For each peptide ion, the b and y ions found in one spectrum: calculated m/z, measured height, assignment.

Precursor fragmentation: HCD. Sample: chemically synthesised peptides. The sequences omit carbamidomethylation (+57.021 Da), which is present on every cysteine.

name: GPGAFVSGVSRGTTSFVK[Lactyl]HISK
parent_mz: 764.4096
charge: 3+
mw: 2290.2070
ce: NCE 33
productMz: [147.113,155.081,212.103,283.140,430.208,529.277,637.828,1029.542,1173.601,1274.649]
i: [1.000,0.138,0.287,0.180,0.811,0.792,0.242,0.165,0.416,0.381]
label: ["y1","b2","b3","b4","b5","b6","b14^2+","b20^2+","b13","b14"]

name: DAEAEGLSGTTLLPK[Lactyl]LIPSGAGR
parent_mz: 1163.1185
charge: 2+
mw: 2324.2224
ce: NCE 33
productMz: [175.119,187.071,316.114,544.284,573.215,657.368,686.299,773.331,1067.621,1180.705,1293.789,1394.837,1552.906,1639.938]
i: [0.112,0.105,0.097,0.688,0.089,0.129,0.115,0.057,1.000,0.234,0.106,0.084,0.113,0.150]
label: ["y1","b2","b3","y6","b6","y7","b7","b8","y10","y11","y12","y13","y15","y16"]

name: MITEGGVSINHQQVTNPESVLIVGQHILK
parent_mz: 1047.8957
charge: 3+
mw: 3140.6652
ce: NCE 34
productMz: [147.113,245.132,260.197,346.180,510.340,510.832,589.265,688.333,695.420,716.930,747.872,794.488,907.572,968.465,1011.981,1020.656,1119.725,1127.619,1206.757,1334.232,1395.669,1432.852,1441.745,1449.278,1494.737,1647.943,1709.828]
i: [0.289,0.634,0.207,0.399,0.280,0.081,0.093,0.100,0.816,0.092,0.115,1.000,0.816,0.137,0.115,0.755,0.228,0.129,0.470,0.140,0.195,0.838,0.135,0.125,0.163,0.113,0.258]
label: ["y1","b2","y2","b3","y4","y9^2+","b6","b7","y6","y13^2+","b14^2+","y7","y8","b18^2+","b19^2+","y9","y10","y20^2+","y11","y25^2+","b13","y13","b27^2+","y27^2+","b14","y15","b16"]

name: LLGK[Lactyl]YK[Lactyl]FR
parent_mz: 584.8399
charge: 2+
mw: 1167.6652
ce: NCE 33
productMz: [175.119,227.175,284.197,322.187,443.245,522.303,528.298,685.367,885.483,942.504,1055.588]
i: [0.178,0.134,0.017,0.091,0.022,0.106,0.035,0.366,0.080,1.000,0.112]
label: ["y1","b2","b3","y2","y5^2+","y3","y7^2+","y4","y5","y6","y7"]

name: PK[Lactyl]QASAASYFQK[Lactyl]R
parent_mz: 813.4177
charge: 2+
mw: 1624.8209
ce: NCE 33
productMz: [175.119,298.176,375.235,426.235,497.272,503.294,650.362,726.362,726.378,813.410,813.425,900.457,971.495,1042.532,1129.564,1200.601,1328.659,1528.775]
i: [0.207,0.657,0.033,0.467,0.149,0.054,0.072,0.033,0.033,0.350,0.350,0.310,0.377,0.377,0.714,0.762,1.000,0.055]
label: ["y1","b2","y2","b3","b4","y3","y4","b12^2+","b7","b8","y5","y6","y7","y8","y9","y10","y11","y12"]

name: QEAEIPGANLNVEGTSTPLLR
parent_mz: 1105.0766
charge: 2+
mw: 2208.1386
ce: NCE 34
productMz: [175.119,258.108,329.146,458.188,498.340,819.944,844.489,973.531,1072.600,1186.643,1299.727,1413.770,1638.881]
i: [0.276,0.366,0.232,0.691,0.226,0.129,0.313,0.328,0.168,0.218,0.075,0.122,1.000]
label: ["y1","b2","b3","b4","y4","y16^2+","y8","y9","y10","y11","y12","y13","y16"]

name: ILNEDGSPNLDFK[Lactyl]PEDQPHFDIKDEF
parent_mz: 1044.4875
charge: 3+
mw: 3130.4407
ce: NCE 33
productMz: [227.175,341.218,470.261,538.251,651.335,729.341,766.362,808.865,913.430,982.457,1050.489,1096.513,1147.542,1297.606,1616.723,1963.907]
i: [0.337,0.210,0.254,0.252,0.253,0.078,0.084,0.246,0.174,0.113,0.163,0.091,0.550,0.115,1.000,0.086]
label: ["b2","b3","b4","y4","y5","b7","y6","y13^2+","y7","y15^2+","y8","y17^2+","y9","b22^2+","y13","y15"]

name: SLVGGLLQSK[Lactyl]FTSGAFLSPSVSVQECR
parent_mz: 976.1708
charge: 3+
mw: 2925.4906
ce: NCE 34
productMz: [175.119,201.123,300.192,414.235,527.319,528.308,640.403,652.366,768.461,933.504,1202.678]
i: [0.925,1.000,0.150,0.249,0.302,0.151,0.281,0.195,0.365,0.150,0.196]
label: ["y1","b2","b3","b5","b6","b10^2+","b7","b12^2+","b8","b18^2+","b11"]

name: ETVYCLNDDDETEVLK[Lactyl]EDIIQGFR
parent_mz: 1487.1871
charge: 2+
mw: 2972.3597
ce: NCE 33
productMz: [175.119,231.098,322.187,330.166,379.209,493.229,507.267,620.352,733.436,848.462,977.505,1177.621,1290.705,1389.774,1518.816,1619.864,1748.906,1863.933,1978.960]
i: [0.224,0.097,0.082,0.239,0.520,0.078,0.611,0.574,0.532,0.567,0.731,0.915,1.000,0.389,0.221,0.233,0.100,0.086,0.076]
label: ["y1","b2","y2","b3","y3","b4","y4","y5","y6","y7","y8","y9","y10","y11","y12","y13","y14","y15","y16"]

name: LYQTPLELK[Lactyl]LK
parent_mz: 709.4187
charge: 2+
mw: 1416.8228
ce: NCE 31
productMz: [147.113,260.197,277.155,405.213,456.792,460.313,506.261,571.345,573.397,603.314,636.366,702.440,815.524,912.576,1013.624,1141.683,1158.641,1304.746]
i: [0.227,0.080,0.328,0.198,0.234,0.205,0.116,0.015,0.149,0.020,0.006,0.133,0.094,1.000,0.365,0.231,0.004,0.013]
label: ["y1","y2","b2","b3","y7^2+","y3","b4","y9^2+","y4","b5","b10^2+","y5","y6","y7","y8","y9","b9","y10"]